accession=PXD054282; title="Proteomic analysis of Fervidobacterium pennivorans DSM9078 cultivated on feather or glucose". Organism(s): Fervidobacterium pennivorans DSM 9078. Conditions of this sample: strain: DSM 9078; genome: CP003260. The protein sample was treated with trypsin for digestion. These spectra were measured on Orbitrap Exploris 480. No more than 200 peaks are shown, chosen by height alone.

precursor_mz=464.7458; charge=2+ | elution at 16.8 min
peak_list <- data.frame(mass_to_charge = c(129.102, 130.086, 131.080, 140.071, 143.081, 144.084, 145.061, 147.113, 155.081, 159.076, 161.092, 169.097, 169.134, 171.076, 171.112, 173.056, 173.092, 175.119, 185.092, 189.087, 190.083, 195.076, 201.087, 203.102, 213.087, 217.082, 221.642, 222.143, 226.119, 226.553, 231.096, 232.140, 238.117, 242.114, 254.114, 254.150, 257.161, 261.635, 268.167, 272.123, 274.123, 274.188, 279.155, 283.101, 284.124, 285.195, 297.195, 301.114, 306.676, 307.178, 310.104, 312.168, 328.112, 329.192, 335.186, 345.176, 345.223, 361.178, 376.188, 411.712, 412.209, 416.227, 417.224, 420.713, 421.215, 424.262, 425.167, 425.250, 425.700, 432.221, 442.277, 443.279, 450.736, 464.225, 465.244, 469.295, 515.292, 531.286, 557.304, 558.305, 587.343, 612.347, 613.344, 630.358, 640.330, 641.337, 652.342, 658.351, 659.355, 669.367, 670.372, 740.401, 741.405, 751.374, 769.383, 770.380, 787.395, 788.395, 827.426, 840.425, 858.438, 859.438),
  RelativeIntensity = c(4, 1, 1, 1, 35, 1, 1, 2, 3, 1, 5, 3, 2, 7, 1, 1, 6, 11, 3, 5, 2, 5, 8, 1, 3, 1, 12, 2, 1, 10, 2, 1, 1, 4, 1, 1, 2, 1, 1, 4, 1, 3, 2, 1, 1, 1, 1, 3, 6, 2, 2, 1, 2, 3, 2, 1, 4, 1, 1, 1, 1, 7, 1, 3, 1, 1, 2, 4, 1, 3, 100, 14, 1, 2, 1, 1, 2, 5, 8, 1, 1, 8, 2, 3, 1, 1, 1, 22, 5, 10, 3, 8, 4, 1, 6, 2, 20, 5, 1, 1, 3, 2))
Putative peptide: TSAGPVSPGR
How sure: 0.99
Precursor error: -0.4 ppm; Share of listed intensity explained: 20%; Bonds covered: 9 of 9; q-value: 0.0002; Protein: Type II secretory pathway, component PulF (Ferpe_1670, H9UDY5); Species: Fervidobacterium pennivorans; Residues whose order the peaks leave open: none
Interpreted peaks: 175.119 is y1; 232.140 is y2; 329.192 is y3; 416.227 is y4; 515.292 is y5; 612.347 is y6; 306.676 is y6++; 669.367 is y7; 335.186 is y7++; 740.401 is y8; 827.426 is y9; 189.087 is b2; 312.168 is y3-NH3; 652.342 is y7-NH3; 171.076 is b2-H2O; 242.114 is b3-H2O; 161.092 is a2; 226.119 is AGP internal; 254.150 is GPV internal; 307.178 is y6++ isotope; 670.372 is y7 isotope; 741.405 is y8 isotope